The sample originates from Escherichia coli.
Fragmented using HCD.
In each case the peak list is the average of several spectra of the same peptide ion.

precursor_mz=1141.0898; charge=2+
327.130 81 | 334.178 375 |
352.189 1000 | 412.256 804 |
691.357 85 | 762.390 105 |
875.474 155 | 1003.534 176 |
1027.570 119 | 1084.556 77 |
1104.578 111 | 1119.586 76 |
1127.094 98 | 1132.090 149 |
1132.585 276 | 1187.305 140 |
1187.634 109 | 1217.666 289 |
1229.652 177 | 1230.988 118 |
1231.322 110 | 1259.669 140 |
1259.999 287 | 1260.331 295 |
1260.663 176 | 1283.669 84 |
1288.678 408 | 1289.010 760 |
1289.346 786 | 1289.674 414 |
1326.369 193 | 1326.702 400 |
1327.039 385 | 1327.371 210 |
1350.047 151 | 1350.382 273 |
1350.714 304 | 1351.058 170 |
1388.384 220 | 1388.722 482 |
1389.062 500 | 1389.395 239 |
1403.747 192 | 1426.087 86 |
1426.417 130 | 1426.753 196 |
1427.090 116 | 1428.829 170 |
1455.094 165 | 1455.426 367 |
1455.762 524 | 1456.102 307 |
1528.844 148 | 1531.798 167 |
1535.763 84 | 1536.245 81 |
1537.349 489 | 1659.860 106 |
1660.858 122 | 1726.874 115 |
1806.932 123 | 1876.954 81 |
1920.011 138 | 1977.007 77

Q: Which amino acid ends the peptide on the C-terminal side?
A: That is threonine (T).

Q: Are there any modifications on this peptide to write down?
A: None to report.

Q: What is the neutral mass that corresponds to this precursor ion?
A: Subtract 1.00728 from the m/z and multiply the result by 2: 2280.165 Da.

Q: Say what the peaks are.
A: 691.357 [b6] | 762.390 [b7] | 875.474 [b8] | 1003.534 [b9] | 1104.578 [b10] | 1217.666 [b11] | 1403.747 [b12] | 1531.798 [b13] | 1659.860 [b14] | 1806.932 [b15] | 1920.011 [b16] | 1132.090 [prec-H2O^2+] | 1132.585 [prec-NH3^2+] | 1660.858 [b14 isotope]

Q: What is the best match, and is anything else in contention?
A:
  RQATAYALQTLWQQFLQNT (prob. 99%)